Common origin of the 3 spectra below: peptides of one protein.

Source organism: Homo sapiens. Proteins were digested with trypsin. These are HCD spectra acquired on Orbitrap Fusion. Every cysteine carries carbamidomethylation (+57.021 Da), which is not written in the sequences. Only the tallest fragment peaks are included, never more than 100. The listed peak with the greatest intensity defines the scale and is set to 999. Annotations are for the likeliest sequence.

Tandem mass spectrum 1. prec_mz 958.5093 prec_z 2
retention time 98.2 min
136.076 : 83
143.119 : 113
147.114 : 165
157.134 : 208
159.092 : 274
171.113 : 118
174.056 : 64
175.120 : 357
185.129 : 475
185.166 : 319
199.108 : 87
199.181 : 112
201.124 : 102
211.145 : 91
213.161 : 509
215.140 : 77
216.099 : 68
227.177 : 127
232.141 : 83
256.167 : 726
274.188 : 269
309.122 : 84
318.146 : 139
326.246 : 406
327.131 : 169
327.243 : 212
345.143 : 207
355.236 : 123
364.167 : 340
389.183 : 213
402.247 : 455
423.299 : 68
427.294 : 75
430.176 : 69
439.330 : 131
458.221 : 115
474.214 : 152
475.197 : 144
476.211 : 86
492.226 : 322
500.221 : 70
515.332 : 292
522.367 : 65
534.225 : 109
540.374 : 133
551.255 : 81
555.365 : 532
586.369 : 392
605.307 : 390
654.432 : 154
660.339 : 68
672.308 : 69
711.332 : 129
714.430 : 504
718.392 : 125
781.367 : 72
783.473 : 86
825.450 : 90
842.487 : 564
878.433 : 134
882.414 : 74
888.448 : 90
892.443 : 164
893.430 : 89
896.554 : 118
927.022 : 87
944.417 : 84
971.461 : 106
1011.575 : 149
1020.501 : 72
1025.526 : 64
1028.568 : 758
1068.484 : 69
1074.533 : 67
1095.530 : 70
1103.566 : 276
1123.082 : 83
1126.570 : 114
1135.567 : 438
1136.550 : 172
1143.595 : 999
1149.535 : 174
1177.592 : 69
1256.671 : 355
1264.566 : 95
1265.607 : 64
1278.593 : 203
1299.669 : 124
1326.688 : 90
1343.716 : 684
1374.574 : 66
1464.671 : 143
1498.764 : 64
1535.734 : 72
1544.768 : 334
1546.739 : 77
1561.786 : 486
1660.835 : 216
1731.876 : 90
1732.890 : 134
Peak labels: 175.120 y1 +R | 274.188 y2 +V | 402.247 y3 +Q | 515.332 y4 +L | 586.369 y5 +A | 714.430 y6 +Q | 842.487 y7 +Q | 1028.568 y8 +W | 1143.595 y9 +D | 1256.671 y10 +L | 1343.716 y11 +S | 1561.786 y12 +W(+31.99) | 1660.835 y13 +V | 1731.876 y14 +A | 185.129 b2 +AL | 256.167 b3 +A | 355.236 b4 +V | 660.339 b6 +W(+31.99)S | 888.448 b8 +LD | 1074.533 b9 +W | 1126.570 y9-NH3 | 1326.688 y11-NH3 | 1544.768 y12-NH3 | 157.134 a2 | 327.243 a4 | 143.119 int. AV-CO | 171.113 int. AV | 201.124 int. SL | 318.146 int. VW(+31.99) | 389.183 int. AVW(+31.99) | 430.176 int. DWQ | 534.225 int. W(+31.99)SLD | 159.092 imm. W | 1732.890 y14 isotope
First choice: ALAVW(+31.99)SLDWQQALQVR
Est. probability: 90%

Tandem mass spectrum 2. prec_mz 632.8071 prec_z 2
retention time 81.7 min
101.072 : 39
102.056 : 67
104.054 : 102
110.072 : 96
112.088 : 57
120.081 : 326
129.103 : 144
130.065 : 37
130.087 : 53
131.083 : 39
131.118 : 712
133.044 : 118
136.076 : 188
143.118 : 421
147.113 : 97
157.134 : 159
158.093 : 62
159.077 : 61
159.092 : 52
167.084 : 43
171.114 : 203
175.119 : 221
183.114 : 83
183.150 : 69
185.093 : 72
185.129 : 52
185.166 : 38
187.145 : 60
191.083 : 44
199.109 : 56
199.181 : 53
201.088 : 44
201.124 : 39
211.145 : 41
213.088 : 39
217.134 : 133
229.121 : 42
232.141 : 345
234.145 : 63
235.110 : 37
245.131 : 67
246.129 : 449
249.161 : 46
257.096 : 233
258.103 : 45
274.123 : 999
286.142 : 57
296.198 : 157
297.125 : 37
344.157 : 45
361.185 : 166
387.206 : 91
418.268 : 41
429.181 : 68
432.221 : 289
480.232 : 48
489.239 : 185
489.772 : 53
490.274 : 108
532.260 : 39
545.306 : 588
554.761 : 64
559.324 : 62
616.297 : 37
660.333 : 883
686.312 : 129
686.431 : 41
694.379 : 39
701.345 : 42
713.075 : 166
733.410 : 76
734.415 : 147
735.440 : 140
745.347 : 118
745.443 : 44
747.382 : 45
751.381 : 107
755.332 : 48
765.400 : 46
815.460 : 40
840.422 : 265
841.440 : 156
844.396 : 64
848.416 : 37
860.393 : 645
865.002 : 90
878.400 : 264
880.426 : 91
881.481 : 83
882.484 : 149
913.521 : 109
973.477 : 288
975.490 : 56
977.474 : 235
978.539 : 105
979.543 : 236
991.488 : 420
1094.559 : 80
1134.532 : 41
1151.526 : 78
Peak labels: 175.119 y1 +R | 232.141 y2 +G | 361.185 y3 +E | 432.221 y4 +A | 545.306 y5 +L | 660.333 y6 +D | 878.400 y7 +W(+31.99) | 991.488 y8 +L | 1151.526 y9 +C | 274.123 b2 +LC | 387.206 b3 +L | 158.093 y1-NH3 | 344.157 y3-NH3 | 860.393 y7-H2O | 973.477 y8-H2O | 246.129 a2 | 157.134 int. LA-CO | 185.129 int. LA | 201.088 int. AE | 102.056 imm. E | 112.088 imm. R-NH3 | 133.044 imm. C(cam) | 159.092 imm. W
First choice: LCLW(+31.99)DLAEGR
Est. probability: 90%

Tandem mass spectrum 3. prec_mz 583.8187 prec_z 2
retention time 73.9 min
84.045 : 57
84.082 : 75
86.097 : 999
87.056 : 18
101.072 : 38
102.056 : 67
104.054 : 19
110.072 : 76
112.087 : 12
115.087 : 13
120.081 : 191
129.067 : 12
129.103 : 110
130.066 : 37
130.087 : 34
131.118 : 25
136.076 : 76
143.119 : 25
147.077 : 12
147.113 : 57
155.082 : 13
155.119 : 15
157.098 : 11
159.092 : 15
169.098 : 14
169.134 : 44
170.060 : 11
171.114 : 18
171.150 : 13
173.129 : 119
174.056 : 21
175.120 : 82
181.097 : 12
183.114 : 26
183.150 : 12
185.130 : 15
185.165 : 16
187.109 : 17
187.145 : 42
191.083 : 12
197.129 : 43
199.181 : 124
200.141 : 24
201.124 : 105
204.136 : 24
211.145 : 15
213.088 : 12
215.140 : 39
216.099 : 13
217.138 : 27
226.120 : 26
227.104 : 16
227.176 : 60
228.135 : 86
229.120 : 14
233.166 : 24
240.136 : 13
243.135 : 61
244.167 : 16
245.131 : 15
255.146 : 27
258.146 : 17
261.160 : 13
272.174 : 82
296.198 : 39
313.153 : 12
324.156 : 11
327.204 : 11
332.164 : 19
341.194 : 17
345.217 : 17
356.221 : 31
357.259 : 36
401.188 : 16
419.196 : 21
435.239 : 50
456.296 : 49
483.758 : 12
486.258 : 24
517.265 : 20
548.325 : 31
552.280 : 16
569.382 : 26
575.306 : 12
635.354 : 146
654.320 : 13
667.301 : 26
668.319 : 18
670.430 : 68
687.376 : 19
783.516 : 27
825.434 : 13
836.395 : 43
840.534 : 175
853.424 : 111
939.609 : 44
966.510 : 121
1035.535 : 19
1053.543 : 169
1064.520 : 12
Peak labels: 175.120 y1 +R | 272.174 y2 +P | 435.239 y3 +Y | 548.325 y4 +L | 635.354 y5 +S | 853.424 y6 +W(+31.99) | 966.510 y7 +L | 483.758 y7^2+ | 1053.543 y8 +S | 201.124 b2 +IS | 255.146 y2-NH3 | 836.395 y6-NH3 | 1035.535 y8-H2O | 183.114 b2-H2O | 296.198 b3-H2O | 173.129 a2 | 575.306 precursor-NH3^2+ | 332.164 int. LW(+31.99) | 419.196 int. SLW(+31.99) | 86.097 imm. L/I | 112.087 imm. R-NH3 | 136.076 imm. Y | 159.092 imm. W
First choice: ISLW(+31.99)SLYPR
Est. probability: 90%

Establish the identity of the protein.
Guanine nucleotide-binding protein subunit beta-like protein 1 (GNB1L, Q9BYB4).

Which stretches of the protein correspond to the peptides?
LCLWDLAEGR (92-101), ALAVWSLDWQQALQVR (231-246), ISLWSLYPR (318-326).

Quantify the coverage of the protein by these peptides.
35/327 residues (11%).